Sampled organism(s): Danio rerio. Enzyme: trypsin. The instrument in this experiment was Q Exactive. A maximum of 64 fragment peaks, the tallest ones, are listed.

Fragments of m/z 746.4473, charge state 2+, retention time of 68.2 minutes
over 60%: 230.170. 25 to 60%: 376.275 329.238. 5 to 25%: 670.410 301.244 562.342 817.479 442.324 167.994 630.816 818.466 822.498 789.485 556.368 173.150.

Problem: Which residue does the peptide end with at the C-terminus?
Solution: That is lysine (K).

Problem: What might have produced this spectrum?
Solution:
#1 (+229.16)-VLNNFLADK(+229.16) (99%)

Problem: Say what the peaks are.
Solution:
230.170,whole tag
376.275,y1+
329.238,b1+
670.410,b4+
301.244,a1+
562.342,y3+
817.479,b5+
442.324,b2+
822.498,y5+
789.485,a5+
556.368,b3+

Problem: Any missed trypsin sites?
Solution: It has none.

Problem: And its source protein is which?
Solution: Elongation factor 1-beta (eef1b2, Q7ZV16), residues 14 to 22.

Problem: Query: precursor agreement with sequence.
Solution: Since the calculated m/z is 746.4504, the error works out to -4.2 ppm.